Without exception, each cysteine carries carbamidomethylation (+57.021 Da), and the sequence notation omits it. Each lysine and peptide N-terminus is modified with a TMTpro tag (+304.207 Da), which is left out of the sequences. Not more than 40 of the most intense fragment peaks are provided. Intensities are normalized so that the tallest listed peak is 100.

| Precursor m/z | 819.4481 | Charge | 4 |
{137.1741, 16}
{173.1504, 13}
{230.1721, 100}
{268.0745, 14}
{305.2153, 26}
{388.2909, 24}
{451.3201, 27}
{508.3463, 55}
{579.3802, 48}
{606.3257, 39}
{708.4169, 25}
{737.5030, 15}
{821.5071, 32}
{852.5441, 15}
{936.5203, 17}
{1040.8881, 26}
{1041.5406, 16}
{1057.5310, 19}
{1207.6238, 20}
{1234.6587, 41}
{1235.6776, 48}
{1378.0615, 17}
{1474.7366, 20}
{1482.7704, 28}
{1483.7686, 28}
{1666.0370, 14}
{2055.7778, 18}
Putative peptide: KDEDDENGPKPNSDLEAGK
ID confidence: 0.99
Elemental formula: C115[13C]28H232N28[15N]8O49
Calculated mass: 3273.7471 Da
Error: +4.9 ppm
Matched intensity: 43%
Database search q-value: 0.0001
Taxon: Mus musculus
Observed mass: 3273.763 Da
Order taken from the database: K1-D2, E3-D5, E6-K10, P11-S13
Peaks accounted for: 305.2153 [intact tag], 451.3201 [y1], 508.3463 [y2], 579.3802 [y3], 606.3257 [b5++], 708.4169 [y4], 821.5071 [y5], 852.5441 [b2], 936.5203 [y6], 1234.6587 [y9]

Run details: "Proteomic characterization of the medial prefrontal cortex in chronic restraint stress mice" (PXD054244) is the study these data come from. Taxon: Mus musculus. The sample: material: medial prefrontal cortex. Proteins were subjected to digestion with trypsin. What were the spectra measured on? Orbitrap Fusion Lumos.